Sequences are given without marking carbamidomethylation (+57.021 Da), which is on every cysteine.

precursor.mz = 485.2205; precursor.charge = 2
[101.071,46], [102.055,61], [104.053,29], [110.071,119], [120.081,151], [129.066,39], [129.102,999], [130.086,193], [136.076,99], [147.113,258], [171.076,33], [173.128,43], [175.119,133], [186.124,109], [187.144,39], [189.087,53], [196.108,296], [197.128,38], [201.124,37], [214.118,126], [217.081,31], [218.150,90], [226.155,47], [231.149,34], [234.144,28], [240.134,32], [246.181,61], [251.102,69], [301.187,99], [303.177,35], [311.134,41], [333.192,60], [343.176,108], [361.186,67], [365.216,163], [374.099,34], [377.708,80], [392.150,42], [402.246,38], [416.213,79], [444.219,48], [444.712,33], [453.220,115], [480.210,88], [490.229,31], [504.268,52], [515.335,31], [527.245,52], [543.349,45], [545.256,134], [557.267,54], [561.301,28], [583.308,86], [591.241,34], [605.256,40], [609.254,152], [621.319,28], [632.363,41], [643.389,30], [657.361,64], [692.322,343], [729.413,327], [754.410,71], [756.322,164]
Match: (+27.99)-GKFEDM(+15.99)AK (prob. 90%)
Modifications: formylation on the N-terminus and oxidation on M6
Elemental formula: C41H64N10O15S
Calculated mass: 968.4273 Da
Backbone bonds with an ion: 6 of 7
Residues whose order the peaks leave open: G1-K2
Fragment matches:
* 102.06 = E immonium
* 104.05 = M immonium
* 120.08 = F immonium
* 129.10 = y1-H2O
* 130.09 = y1-NH3
* 147.11 = y1
* 186.12 = a2
* 196.11 = b2-H2O
* 201.12 = y2-NH3
* 214.12 = b2
* 218.15 = y2
* 301.19 = y3-CH4SO
* 333.19 = a3
* 343.18 = b3-H2O
* 361.19 = b3
* 416.21 = y4-CH4SO
* 453.22 = precursor-CH4SO(2+)
* 480.21 = y4
* 490.23 = b4
* 545.26 = y5-CH4SO
* 591.24 = y5-H2O
* 605.26 = b5
* 609.25 = y5
* 692.32 = y6-CH4SO
* 756.32 = y6

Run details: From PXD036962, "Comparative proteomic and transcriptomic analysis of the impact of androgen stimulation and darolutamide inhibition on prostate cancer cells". Sample source (organism): Homo sapiens. Sample details: strain: VCaP; material: prostate cancer cell line. Digestion of the proteins employed trypsin. Instrument: Q Exactive Plus (fragmentation by HCD).